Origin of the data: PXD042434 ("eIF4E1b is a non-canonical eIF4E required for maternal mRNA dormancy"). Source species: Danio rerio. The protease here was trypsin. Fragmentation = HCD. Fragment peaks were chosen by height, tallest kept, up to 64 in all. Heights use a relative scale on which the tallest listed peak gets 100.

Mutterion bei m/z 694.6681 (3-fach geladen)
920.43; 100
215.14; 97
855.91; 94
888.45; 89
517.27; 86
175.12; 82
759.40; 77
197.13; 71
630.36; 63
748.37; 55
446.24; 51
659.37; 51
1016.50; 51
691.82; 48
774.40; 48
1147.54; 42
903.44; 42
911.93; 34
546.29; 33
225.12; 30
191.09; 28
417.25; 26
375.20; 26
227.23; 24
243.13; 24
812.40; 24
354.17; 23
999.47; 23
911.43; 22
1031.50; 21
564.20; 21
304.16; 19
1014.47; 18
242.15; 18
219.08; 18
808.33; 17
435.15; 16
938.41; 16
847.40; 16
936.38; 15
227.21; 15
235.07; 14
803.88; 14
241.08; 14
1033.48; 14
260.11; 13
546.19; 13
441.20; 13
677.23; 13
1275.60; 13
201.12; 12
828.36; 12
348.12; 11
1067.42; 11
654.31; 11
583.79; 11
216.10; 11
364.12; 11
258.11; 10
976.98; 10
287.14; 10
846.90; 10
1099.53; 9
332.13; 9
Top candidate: ELESQLSELQEDLELER + a sodium ion in place of a proton (+21.982 Da) (site open) (good, 90%)
Species: Danio rerio; Observed mass: 2080.982 Da
Fragment annotation: y15 2+ (920.43), a2 (215.14), y14 2+ (855.91), y1 (175.12), y12 2+ (748.37), y5 (659.37), y11 2+ (691.82), y6 (774.40), y7 (903.44), y15-NH3 2+ (911.93), y4 (546.29), b2-H2O (225.12), y3 (417.25), b2 (243.13), y13 2+ (812.40), b3-H2O (354.17), y15-H2O 2+ (911.43), y8 (1031.50), y2 (304.16), y8-NH3 (1014.47), internal QL (242.15), b8 (938.41), y14-NH3 2+ (847.40), y13-NH3 2+ (803.88), b9-H2O (1033.48), b4-H2O (441.20), internal LS (201.12), internal SQ (216.10), internal QE (258.11), y16 2+ (976.98), y2-NH3 (287.14), y14-H2O 2+ (846.90)